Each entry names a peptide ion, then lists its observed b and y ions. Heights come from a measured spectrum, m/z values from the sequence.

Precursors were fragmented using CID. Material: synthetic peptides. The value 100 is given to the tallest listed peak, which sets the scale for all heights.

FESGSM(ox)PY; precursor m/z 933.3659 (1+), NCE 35
277.118: 2 (b2), 279.134: 6 (y2)
364.150: 4 (b3), 421.172: 2 (b4)
426.169: 12 (y3), 508.204: 8 (b5)
513.201: 2 (y4), 570.223: 4 (y5)
655.239: 100 (b6), 657.255: 60 (y6)
752.292: 8 (b7)

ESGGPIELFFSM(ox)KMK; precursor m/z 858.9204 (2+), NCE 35
278.153: 3 (y2), 406.248: 10 (y3)
428.178: 7 (b5), 467.730: 3 (y7++)
524.272: 14 (y8++), 541.262: 14 (b6)
553.284: 14 (y4), 588.793: 34 (y9++)
640.316: 55 (y5), 645.335: 7 (y10++)
670.304: 21 (b7), 693.862: 52 (y11++)
720.347: 17 (b13++), 722.372: 41 (y12++)
750.883: 100 (y13++), 783.388: 31 (b8)
785.868: 21 (b14++), 787.384: 97 (y6)
794.399: 97 (y14++), 930.457: 17 (b9)
934.453: 86 (y7), 1047.537: 97 (y8)
1077.525: 21 (b10), 1164.557: 10 (b11)
1176.579: 76 (y9), 1289.663: 10 (y10)
1311.593: 7 (b12), 1386.716: 14 (y11)
1439.688: 7 (b13), 1443.737: 3 (y12)
1500.759: 3 (y13), 1570.728: 14 (b14)
1587.791: 7 (y14)

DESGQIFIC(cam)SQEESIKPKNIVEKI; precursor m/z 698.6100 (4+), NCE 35
245.077: 60 (b2), 634.900: 60 (y11++)
672.366: 100 (y17+++), 721.389: 60 (y18+++)
763.943: 20 (y13++), 801.734: 40 (b21+++)
844.748: 60 (b22+++), 871.488: 60 (y15++)
890.425: 20 (b8), 951.504: 100 (y16++)
1008.046: 60 (y17++), 1081.580: 60 (y18++)
1138.122: 20 (y19++)

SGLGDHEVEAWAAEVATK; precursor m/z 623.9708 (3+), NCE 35
248.160: 14 (y2), 258.145: 7 (b3)
319.198: 10 (y3), 345.195: 5 (y7++)
398.185: 3 (b8++), 418.266: 25 (y4)
430.193: 4 (b5), 438.235: 21 (y8++)
462.707: 6 (b9++), 473.753: 12 (y9++)
498.225: 32 (b10++), 538.275: 5 (y10++)
547.309: 33 (y5), 567.252: 2 (b6)
587.809: 1 (y11++), 591.265: 73 (b11++)
618.346: 33 (y6), 626.783: 1 (b12++)
662.302: 34 (b13++), 689.383: 100 (y7)
696.295: 2 (b7), 726.823: 29 (b14++)
776.357: 27 (b15++), 778.373: 3 (y14++)
795.363: 9 (b8), 806.884: 13 (y15++)
811.876: 68 (b16++), 862.400: 29 (b17++)
863.426: 17 (y16++), 875.462: 23 (y8)
924.406: 13 (b9), 946.499: 6 (y9)
995.443: 44 (b10), 1075.542: 2 (y10)
1181.522: 5 (b11)

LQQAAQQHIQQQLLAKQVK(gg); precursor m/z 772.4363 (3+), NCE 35
242.150: 9 (b2), 261.156: 19 (y1)
360.224: 7 (y2), 370.208: 6 (b3)
441.246: 6 (b4), 453.233: 1 (b8++)
488.283: 4 (y3), 509.775: 2 (b9++)
512.283: 5 (b5), 573.804: 7 (b10++)
585.354: 3 (y9++), 616.378: 22 (y4)
637.834: 7 (b11++), 640.341: 6 (b6)
649.383: 4 (y10++), 687.415: 46 (y5)
701.863: 15 (b12++), 705.925: 5 (y11++)
758.405: 36 (b13++), 800.499: 38 (y6)
814.947: 15 (b14++), 838.484: 7 (y13++)
850.466: 11 (b15++), 902.513: 11 (y14++)
905.459: 5 (b8), 913.583: 16 (y7)
914.513: 8 (b16++), 938.032: 37 (y15++)
973.550: 42 (y16++), 978.542: 12 (b17++)
1018.543: 7 (b9), 1028.077: 100 (b18++)
1037.579: 78 (y17++), 1041.641: 4 (y8)
1101.609: 1 (y18++), 1146.601: 8 (b10)
1169.700: 3 (y9), 1274.660: 2 (b11)
1297.759: 1 (y10), 1515.803: 1 (b13)
1628.887: 1 (b14)

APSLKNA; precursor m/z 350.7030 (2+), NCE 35
169.097: 31 (b2), 204.098: 2 (y2)
249.158: 2 (b5++), 256.129: 4 (b3)
266.658: 10 (y5++), 306.179: 6 (b6++)
315.184: 100 (y6++), 332.193: 12 (y3)
369.213: 51 (b4), 445.277: 4 (y4)
497.308: 5 (b5), 532.309: 60 (y5)
611.351: 2 (b6), 629.362: 4 (y6)

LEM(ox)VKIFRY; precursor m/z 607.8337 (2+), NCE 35
182.081: 3 (y1), 243.134: 10 (b2)
338.182: 9 (y2), 363.719: 7 (y5++)
390.169: 23 (b3), 413.253: 2 (y6++)
485.251: 56 (y3), 486.770: 100 (y7++)
489.238: 12 (b4), 517.297: 54 (b8++)
551.292: 22 (y8++), 598.335: 80 (y4)
617.333: 3 (b5), 726.430: 50 (y5)
730.417: 10 (b6), 825.498: 29 (y6)
877.485: 4 (b7), 972.534: 10 (y7)
1033.586: 7 (b8)

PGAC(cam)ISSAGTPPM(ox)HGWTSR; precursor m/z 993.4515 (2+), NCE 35
363.199: 3 (y3), 386.149: 4 (b4)
499.233: 7 (b5), 586.265: 7 (b6)
593.277: 1 (y10++), 606.299: 16 (y5)
673.297: 1 (b7), 690.805: 3 (b14++)
743.358: 9 (y6), 744.334: 10 (b8)
800.880: 3 (y15++), 801.356: 4 (b9)
812.356: 6 (b16++), 862.880: 6 (b17++)
880.896: 3 (y16++), 890.394: 1 (y7)
902.404: 16 (b10), 906.396: 7 (b18++)
916.414: 3 (y17++), 944.925: 9 (y18++)
1084.499: 100 (y9), 1185.547: 9 (y10)
1242.568: 25 (y11), 1243.545: 13 (b13)
1313.606: 9 (y12), 1380.604: 7 (b14)
1400.638: 4 (y13), 1487.670: 10 (y14)
1811.784: 1 (b18)

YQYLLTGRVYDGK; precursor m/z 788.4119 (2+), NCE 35
292.129: 25 (b2), 319.161: 6 (y3)
397.711: 3 (y7++), 455.193: 28 (b3)
482.225: 11 (y4), 498.269: 6 (b8++)
504.777: 8 (y9++), 547.803: 1 (b9++)
561.319: 6 (y10++), 568.277: 12 (b4)
581.293: 11 (y5), 629.335: 3 (b10++)
642.851: 36 (y11++), 681.361: 19 (b5)
686.848: 12 (b11++), 706.880: 11 (y12++)
715.359: 14 (b12++), 737.394: 9 (y6)
782.408: 1 (b6), 794.416: 11 (y7)
839.430: 2 (b7), 895.463: 62 (y8)
995.531: 14 (b8), 1008.547: 48 (y9)
1094.599: 21 (b9), 1121.631: 25 (y10)
1257.663: 17 (b10), 1284.695: 37 (y11)
1372.690: 100 (b11), 1429.711: 15 (b12)